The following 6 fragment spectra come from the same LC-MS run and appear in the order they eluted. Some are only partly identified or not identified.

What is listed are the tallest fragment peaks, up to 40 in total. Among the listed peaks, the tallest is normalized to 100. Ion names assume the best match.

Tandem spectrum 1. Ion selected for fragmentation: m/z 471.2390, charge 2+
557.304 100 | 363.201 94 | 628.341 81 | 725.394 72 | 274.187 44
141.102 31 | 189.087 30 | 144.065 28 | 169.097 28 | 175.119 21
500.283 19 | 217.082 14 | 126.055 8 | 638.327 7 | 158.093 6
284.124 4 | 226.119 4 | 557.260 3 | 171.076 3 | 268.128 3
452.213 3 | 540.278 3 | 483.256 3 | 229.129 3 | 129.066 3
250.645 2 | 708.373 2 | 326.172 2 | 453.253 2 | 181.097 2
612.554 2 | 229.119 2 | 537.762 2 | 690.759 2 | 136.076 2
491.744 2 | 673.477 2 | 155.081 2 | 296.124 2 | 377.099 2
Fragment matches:
175.119: y1
274.187: y2
500.283: y4
250.645: y4^2
557.304: y5
628.341: y6
725.394: y7
363.201: y7^2
217.082: b2
158.093: y1-NH3
483.256: y4-NH3
540.278: y5-NH3
708.373: y7-NH3
296.124: b3-H2O
189.087: a2
129.066: int. AG
141.102: int. PA-CO
155.081: int. GP
169.097: int. PA
226.119: int. PAG
229.119: int. EV
284.124: int. GPE
326.172: int. PEV
452.213: int. PAGPE
Call: DTPAGPEVR
Conf.: 99%
Alternative assignments: none found
Elemental formula: C39H64N12O15
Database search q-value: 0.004
Order not fixed by the main ion series: D1-T2, P6-E7

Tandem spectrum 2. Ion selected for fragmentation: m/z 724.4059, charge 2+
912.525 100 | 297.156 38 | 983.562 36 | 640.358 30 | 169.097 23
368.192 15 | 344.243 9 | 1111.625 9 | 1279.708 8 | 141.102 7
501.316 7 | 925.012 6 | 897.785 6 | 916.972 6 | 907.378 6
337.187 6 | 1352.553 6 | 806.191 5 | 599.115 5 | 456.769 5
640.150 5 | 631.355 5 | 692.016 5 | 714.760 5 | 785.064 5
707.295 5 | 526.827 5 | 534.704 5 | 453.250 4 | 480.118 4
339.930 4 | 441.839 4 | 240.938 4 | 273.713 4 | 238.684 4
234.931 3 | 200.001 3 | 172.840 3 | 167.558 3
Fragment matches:
501.316: y5
912.525: y9
456.769: y9^2
983.562: y10
1111.625: y11
1279.708: y13
640.358: y13^2
169.097: b2
337.187: b4
631.355: y13-H2O^2
141.102: a2
297.156: int. PAQ
368.192: int. APAQ
Call: PAPAQAPSNLAVVGR
Conf.: 90%
Alternative assignments: none found
Elemental formula: C63H106N20O19
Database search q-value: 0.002
Order not fixed by the main ion series: P1-A2, P3-A4, P7-L10, A11-R15

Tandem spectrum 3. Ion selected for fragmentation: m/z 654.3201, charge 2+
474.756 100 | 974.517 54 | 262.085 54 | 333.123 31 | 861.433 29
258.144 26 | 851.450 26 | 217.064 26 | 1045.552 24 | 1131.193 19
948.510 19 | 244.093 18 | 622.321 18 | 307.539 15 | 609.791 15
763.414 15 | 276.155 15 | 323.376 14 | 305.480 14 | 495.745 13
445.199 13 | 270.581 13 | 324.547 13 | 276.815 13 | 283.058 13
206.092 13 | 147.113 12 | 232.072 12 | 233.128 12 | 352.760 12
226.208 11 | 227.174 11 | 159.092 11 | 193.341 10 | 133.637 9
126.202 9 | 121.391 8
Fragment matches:
861.433: y7
974.517: y8
1045.552: y9
262.085: b2
333.123: b3
Call: M[Oxidation]NALEDVEITR as its M+1 isotope
Conf.: 55%
Alternative assignments: other, probability 45%

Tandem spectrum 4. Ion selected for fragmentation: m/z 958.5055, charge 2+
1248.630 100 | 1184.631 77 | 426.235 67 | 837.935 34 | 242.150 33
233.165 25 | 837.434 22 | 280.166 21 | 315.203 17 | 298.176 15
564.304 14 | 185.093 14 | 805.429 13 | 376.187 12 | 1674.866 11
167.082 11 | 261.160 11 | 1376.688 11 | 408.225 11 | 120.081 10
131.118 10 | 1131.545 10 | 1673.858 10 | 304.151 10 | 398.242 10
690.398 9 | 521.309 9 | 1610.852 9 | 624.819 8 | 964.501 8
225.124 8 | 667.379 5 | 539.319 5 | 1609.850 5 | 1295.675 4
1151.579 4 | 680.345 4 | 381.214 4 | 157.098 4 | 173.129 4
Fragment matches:
690.398: y6
805.429: y7
1151.579: y11
1248.630: y12
624.819: y12^2
1376.688: y13
1673.858: y16
837.434: y16^2
242.150: b2
426.235: b4
539.319: b5
667.379: b6
1184.631: y12-CH4SO
1609.850: y16-CH4SO
225.124: b2-NH3
408.225: b4-H2O
521.309: b5-H2O
398.242: a4
157.098: int. PS-CO
167.082: int. PS-H2O
185.093: int. PS
280.166: int. PSL-H2O
298.176: int. PSL
837.935: y16^2 iso1
1610.852: y16-CH4SO iso1
1674.866: y16 iso1
Call: LQPSLQPSTSADALLAM[Oxidation]R as its M+1 isotope
Conf.: 90%
Alternative assignments: none found
Elemental formula: C81H139N23O28S
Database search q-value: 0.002
Order not fixed by the main ion series: L1-Q2, P3-S4, S8-A11, A13-R18

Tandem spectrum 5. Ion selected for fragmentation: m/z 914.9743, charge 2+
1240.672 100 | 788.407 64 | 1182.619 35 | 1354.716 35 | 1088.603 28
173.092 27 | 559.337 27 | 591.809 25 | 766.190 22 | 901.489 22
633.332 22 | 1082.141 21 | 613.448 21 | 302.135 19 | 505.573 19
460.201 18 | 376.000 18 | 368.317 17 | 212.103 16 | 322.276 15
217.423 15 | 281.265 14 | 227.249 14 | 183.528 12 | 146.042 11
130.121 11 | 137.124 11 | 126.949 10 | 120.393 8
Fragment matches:
559.337: y4
788.407: y7
901.489: y8
1240.672: y11
1354.716: y12
173.092: b2
302.135: b3
212.103: int. NP
Call: TAETANPELIGGDWVVR as its M+1 isotope
Conf.: 90%
Alternative assignments: none found
Elemental formula: C80H126N22O27
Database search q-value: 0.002
Order not fixed by the main ion series: T1-A2, T4-A5, P7-L9, G11-D13, W14-R17

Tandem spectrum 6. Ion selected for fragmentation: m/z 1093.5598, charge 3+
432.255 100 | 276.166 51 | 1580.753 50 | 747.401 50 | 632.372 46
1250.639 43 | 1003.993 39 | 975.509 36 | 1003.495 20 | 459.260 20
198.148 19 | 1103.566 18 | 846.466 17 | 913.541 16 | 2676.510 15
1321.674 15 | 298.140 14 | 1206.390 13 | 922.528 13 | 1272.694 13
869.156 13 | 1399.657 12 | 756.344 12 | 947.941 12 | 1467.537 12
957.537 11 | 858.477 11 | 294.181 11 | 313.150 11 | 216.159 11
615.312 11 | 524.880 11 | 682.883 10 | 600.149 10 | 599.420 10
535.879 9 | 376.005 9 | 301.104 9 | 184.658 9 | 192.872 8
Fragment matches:
276.166: y2
432.255: y4
632.372: y6
747.401: y7
846.466: y8
975.509: y9
1103.566: y10
1250.639: y11
1321.674: y12
1580.753: y15
1003.495: y20^2
1272.694: b12
298.140: b3-H2O
313.150: int. PSGA
459.260: int. PTLF
1003.993: y20^2 iso1
Call: DSIPTLFITGQVPSGAIGSDAFQEVDTVGVTR as its M+1 isotope
Conf.: 90%
Alternative assignments: none found
Elemental formula: C144H229N37O50
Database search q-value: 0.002
Order not fixed by the main ion series: D1-V12, P13-I17, G18-D20, T27-V28, G29-V30, T31-R32

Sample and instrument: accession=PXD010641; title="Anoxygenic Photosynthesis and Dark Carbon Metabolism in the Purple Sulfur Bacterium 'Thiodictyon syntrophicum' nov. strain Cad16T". Species of origin: Candidatus Thiodictyon syntrophicum str. Cad16. The sample: strain: Cad16T; genome: GCA_002813775.1; material: cells from in situ dialysis bag culture; medium: autotrophic Pfennig's medium II; setting: Lake Cadagno chemocline, in situ. Enzymatic digestion was performed using trypsin. Which instrument and fragmentation? Q Exactive and HCD.